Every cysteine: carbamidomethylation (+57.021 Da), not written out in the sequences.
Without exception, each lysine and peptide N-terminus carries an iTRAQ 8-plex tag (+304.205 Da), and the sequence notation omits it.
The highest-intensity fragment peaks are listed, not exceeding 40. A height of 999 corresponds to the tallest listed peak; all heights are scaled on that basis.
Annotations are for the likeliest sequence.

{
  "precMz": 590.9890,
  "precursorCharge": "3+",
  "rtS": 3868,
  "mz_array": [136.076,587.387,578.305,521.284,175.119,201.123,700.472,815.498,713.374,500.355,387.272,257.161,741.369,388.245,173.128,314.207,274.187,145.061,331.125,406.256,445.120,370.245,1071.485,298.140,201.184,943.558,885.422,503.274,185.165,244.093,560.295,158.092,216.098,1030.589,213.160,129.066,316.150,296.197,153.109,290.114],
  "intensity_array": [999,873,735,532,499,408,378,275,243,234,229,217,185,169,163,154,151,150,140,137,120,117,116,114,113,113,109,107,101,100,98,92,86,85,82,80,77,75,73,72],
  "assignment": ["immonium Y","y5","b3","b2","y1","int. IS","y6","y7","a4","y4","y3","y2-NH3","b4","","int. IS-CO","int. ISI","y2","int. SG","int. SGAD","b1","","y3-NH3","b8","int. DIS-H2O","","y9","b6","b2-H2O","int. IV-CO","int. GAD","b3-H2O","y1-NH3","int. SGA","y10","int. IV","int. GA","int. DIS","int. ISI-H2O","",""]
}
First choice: TDGYSGADISIIVR [confident, 99%]
Mods: only the fixed ones | Calculated monoisotopic mass: 1769.9466 Da | Mass error: -0.8 ppm | Source protein: Vacuolar protein sorting 4 homolog B (Vps4b, A0ABK0L781) | Neutral mass: 1769.945 Da

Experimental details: This one is from Rattus rattus. The sample: material: INS-1E insulinoma cells; strain: INS-1E. The digesting enzyme was trypsin. Mass spectrometer: LTQ Orbitrap Velos. Fragmentation method: HCD.